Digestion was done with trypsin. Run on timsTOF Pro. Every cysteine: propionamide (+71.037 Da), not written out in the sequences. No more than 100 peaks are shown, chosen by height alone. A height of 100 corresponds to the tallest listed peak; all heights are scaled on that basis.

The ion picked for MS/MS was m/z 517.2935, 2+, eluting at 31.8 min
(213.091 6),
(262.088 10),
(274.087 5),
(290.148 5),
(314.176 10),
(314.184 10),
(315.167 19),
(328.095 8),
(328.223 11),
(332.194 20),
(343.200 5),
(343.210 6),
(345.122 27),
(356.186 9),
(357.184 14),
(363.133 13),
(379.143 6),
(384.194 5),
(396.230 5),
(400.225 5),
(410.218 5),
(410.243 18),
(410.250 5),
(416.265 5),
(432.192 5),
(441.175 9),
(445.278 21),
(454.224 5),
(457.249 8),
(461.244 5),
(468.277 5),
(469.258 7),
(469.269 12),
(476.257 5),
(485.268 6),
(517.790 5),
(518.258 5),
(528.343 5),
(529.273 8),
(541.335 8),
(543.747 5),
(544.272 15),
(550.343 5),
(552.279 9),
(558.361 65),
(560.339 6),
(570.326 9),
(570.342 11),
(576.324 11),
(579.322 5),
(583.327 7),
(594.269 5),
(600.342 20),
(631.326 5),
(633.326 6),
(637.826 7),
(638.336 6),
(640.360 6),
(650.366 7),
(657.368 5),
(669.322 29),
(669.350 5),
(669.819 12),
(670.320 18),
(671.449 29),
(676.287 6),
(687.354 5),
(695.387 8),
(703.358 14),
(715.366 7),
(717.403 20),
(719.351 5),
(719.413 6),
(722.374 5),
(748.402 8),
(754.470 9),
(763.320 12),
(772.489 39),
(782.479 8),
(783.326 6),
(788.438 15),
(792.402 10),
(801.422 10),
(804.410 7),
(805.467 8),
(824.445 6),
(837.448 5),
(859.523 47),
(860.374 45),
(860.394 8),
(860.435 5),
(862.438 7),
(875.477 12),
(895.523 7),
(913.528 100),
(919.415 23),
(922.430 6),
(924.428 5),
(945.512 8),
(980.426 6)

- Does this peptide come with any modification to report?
  No modifications to list.

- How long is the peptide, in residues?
  The peptide is 9 residues long.

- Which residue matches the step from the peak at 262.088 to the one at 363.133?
  The difference is 101.045, which corresponds to threonine (T), residue mass 101.048.

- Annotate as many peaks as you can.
  262.09 [b(2)+] | 314.18 [y(3)-H2O+] | 315.17 [y(3)-NH3+] | 328.22 [internal TIL] | 332.19 [y(3)+] | 345.12 [b(3)-H2O+] | 363.13 [b(3)+] | 445.28 [y(4)+] | 541.34 [y(5)-NH3+] | 558.36 [y(5)+] | 671.45 [y(6)+] | 772.49 [y(7)+] | 859.52 [y(8)+]

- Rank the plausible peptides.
  CSTILLQGK [0.99]